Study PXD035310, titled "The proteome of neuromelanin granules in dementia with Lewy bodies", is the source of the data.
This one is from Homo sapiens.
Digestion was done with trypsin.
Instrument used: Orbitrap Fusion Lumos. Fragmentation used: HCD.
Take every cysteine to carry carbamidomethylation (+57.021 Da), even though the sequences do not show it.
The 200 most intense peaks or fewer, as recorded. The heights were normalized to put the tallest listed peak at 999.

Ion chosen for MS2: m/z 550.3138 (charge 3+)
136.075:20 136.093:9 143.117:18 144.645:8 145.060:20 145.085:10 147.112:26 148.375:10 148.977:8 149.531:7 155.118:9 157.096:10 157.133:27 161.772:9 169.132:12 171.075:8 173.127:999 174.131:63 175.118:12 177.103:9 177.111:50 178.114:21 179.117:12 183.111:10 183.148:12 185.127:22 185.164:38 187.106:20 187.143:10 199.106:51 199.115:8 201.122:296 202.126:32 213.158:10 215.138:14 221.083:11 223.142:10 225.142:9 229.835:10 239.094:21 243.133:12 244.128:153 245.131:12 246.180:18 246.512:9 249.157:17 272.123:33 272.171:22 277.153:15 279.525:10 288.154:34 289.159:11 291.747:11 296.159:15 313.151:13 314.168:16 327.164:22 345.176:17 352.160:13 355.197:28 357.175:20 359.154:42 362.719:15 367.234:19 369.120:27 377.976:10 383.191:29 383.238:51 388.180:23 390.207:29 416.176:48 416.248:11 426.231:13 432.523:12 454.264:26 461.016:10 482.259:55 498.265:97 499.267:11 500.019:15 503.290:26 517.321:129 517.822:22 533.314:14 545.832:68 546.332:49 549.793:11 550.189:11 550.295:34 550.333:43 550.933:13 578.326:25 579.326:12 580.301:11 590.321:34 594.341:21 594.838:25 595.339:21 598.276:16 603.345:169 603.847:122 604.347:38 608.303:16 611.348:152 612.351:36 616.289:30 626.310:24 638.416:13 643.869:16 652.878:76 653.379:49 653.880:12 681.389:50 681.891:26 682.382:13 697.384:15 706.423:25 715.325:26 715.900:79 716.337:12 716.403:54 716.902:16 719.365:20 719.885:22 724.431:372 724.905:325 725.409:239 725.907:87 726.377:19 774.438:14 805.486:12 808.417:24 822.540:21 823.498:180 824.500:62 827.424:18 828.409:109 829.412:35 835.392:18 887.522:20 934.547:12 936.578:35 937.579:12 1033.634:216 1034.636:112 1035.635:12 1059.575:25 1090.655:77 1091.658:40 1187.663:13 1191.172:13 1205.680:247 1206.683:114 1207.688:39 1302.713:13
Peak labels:
y(1): 147.112
y(2): 246.180
y(3): 383.238
y(4): 498.265
y(5): 611.348
y(6): 724.431
y(6)++: 362.719
y(7): 823.498
y(8): 936.578
y(9): 1033.634
y(9)++: 517.321
y(10): 1090.655
y(10)++: 545.832
y(11): 1205.680
y(11)++: 603.345
y(12)++: 652.878
y(13)++: 681.389
y(14)++: 724.905
y(15)++: 774.438
b(2): 201.122
b(3): 288.154
b(4): 345.176
b(7): 616.289
y(6)-H2O: 706.423
y(7)-H2O: 805.486
y(11)-H2O: 1187.663
y(11)-H2O++: 594.341
y(12)-H2O++: 643.869
y(14)-H2O++: 715.900
b(2)-H2O: 183.111
b(4)-H2O: 327.164
b(5)-H2O: 426.231
b(7)-H2O: 598.276
b(9)-H2O: 808.417
a(2): 173.127
internal SG: 145.060
internal GV: 157.096
internal LV-CO: 185.164
internal VS: 187.106
internal LV: 213.158
internal VSG: 244.128
internal GVN(deam): 272.123
internal DHV: 352.160
internal SGVN(deam): 359.154
internal GPLV: 367.234
internal N(deam)GPL: 383.191
a(2) isotope: 174.131
b(2) isotope: 202.126
internal VSG isotope: 245.131
b(3) isotope: 289.159
y(4) isotope: 499.267
y(9)++ isotope: 517.822
y(10)++ isotope: 546.332
y(11)-H2O++ isotope: 594.838
y(11)-H2O++ 2nd isotope: 595.339
y(11)++ isotope: 603.847
y(11)++ 2nd isotope: 604.347
y(5) isotope: 612.351
y(12)++ isotope: 653.379
y(12)++ 2nd isotope: 653.880
y(13)++ isotope: 681.891
y(14)-H2O++ isotope: 716.403
y(14)-H2O++ 2nd isotope: 716.902
y(14)++ isotope: 725.409
y(14)++ 2nd isotope: 725.907
y(7) isotope: 824.500
y(8) isotope: 937.579
y(9) isotope: 1034.636
y(9) 2nd isotope: 1035.635
y(10) isotope: 1091.658
y(11) isotope: 1206.683
y(11) 2nd isotope: 1207.688
Proposed peptides: {"TVSGVN(deam)GPLVILDHVK": "99%"}
Mods: deamidation on N6 | Monoisotopic mass: 1647.9196 Da | Error: -0.0 ppm | Explained intensity: 78% | Bond coverage: 15 of 15 | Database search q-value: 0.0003 | From protein: V-type proton ATPase subunit B, brain isoform (ATP6V1B2, P21281) | Protein positions: 49-64 | Neutral mass: 1647.920 Da | Order not fixed by the main ion series: none